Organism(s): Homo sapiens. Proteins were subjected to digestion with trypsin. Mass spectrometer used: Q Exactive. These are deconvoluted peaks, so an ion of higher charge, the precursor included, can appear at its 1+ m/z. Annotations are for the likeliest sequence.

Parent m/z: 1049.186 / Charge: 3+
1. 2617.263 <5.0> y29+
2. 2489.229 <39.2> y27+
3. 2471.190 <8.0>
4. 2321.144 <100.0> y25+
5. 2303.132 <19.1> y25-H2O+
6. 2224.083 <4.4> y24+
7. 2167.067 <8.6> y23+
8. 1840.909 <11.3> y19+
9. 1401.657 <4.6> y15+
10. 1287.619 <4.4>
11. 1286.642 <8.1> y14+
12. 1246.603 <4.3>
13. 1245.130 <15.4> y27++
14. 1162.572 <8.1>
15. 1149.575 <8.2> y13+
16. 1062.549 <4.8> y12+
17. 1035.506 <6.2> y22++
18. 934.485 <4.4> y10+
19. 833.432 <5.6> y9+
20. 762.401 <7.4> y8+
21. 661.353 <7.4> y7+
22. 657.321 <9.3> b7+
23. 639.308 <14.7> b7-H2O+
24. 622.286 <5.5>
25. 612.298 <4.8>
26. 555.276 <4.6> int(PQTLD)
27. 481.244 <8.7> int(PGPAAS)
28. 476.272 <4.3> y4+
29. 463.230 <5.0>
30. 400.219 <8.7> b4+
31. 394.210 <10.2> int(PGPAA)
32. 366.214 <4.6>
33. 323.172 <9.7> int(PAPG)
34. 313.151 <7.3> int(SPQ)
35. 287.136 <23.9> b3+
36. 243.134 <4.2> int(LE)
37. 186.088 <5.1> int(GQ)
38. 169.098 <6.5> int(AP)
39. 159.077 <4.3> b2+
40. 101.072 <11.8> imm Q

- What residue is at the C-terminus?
  Lysine, symbol K.

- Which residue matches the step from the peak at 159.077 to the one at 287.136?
  It works out to 128.059, which fits glutamine (Q) (residue mass 128.059).

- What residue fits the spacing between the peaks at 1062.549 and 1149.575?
  The observed gap, 87.026, agrees with the residue mass of serine (S), 87.032.

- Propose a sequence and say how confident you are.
  TGQLEGAPAPGPAASPQTLDHSGATATGGASELK
Certainty: confident, 99%

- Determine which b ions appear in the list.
  b2, b3, b4 and b7.

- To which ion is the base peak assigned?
  m/z 2321.144, ion y25+, the last 25 residues (PGPAASPQTLDHSGATATGGASELK), charge 1+.